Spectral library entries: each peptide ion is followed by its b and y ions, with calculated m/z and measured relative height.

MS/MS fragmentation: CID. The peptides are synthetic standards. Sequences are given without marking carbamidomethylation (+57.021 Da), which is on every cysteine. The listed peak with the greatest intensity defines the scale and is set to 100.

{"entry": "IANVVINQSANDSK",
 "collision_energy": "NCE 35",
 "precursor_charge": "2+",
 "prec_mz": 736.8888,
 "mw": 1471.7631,
 "ions": [[234.1448, 5, "y2"], [299.1714, 9, "b3"], [349.1718, 8, "y3"], [375.1748, 1, "y7 2+"], [398.2398, 22, "b4"], [432.1963, 1, "y8 2+"], [463.2147, 17, "y4"], [497.3082, 41, "b5"], [534.2518, 15, "y5"], [538.2725, 1, "y10 2+"], [610.3923, 28, "b6"], [621.2839, 42, "y6"], [644.8282, 13, "y12 2+"], [680.3468, 4, "y13 2+"], [724.4352, 8, "b7"], [749.3424, 13, "y7"], [852.4938, 19, "b8"], [863.3854, 81, "y8"], [939.5258, 9, "b9"], [976.4694, 100, "y9"], [1010.5629, 9, "b10"], [1075.5378, 79, "y10"], [1124.6058, 8, "b11"], [1174.6062, 6, "y11"], [1239.6328, 11, "b12"], [1288.6492, 3, "y12"], [1326.6648, 5, "b13"], [1359.6863, 1, "y13"]]}

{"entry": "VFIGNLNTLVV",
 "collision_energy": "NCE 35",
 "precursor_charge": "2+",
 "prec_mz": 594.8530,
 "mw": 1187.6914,
 "ions": [[217.1547, 22, "y2"], [247.1441, 9, "b2"], [330.2387, 4, "y3"], [360.2282, 8, "b3"], [417.2496, 2, "b4"], [431.2864, 10, "y4"], [531.2925, 16, "b5"], [644.3766, 21, "b6"], [658.4134, 18, "y6"], [758.4196, 11, "b7"], [772.4564, 4, "y7"], [829.4778, 14, "y8"], [859.4672, 9, "b8"], [942.5618, 4, "y9"], [972.5513, 100, "b9"], [1071.6198, 39, "b10"], [1089.6302, 1, "y10"]]}

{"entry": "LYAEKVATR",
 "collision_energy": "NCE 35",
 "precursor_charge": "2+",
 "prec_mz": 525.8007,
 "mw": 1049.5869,
 "ions": [[175.1190, 4, "y1"], [276.1666, 7, "y2"], [277.1547, 31, "b2"], [287.6872, 6, "y5 2+"], [303.1683, 1, "b5 2+"], [347.2037, 32, "y3"], [348.1918, 18, "b3"], [352.2085, 2, "y6 2+"], [352.7025, 1, "b6 2+"], [387.7271, 85, "y7 2+"], [388.2211, 85, "b7 2+"], [446.2722, 57, "y4"], [469.2587, 77, "y8 2+"], [477.2344, 15, "b4"], [574.3671, 46, "y5"], [605.3293, 7, "b5"], [703.4097, 38, "y6"], [704.3978, 29, "b6"], [774.4468, 100, "y7"], [775.4349, 40, "b7"], [876.4825, 5, "b8"], [937.5101, 6, "y8"]]}

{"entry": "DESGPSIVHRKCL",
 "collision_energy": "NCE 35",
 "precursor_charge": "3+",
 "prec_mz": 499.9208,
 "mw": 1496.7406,
 "ions": [[210.6174, 1, "y3 2+"], [245.0768, 78, "b2"], [292.1326, 2, "y2"], [332.1089, 12, "b3"], [357.1974, 3, "y5 2+"], [389.1303, 4, "b4"], [420.2275, 2, "y3"], [461.7169, 6, "b9 2+"], [463.2737, 6, "y7 2+"], [486.1831, 1, "b5"], [506.7897, 3, "y8 2+"], [539.7675, 1, "b10 2+"], [555.3160, 48, "y9 2+"], [573.2151, 1, "b6"], [576.3286, 2, "y4"], [583.8268, 100, "y10 2+"], [603.8149, 1, "b11 2+"], [683.8303, 3, "b12 2+"], [686.2991, 1, "b7"], [691.8641, 2, "y12 2+"], [713.3875, 2, "y5"], [785.3676, 1, "b8"], [812.4559, 1, "y6"], [922.4265, 1, "b9"], [925.5400, 1, "y7"], [1012.5720, 1, "y8"], [1078.5276, 1, "b10"]]}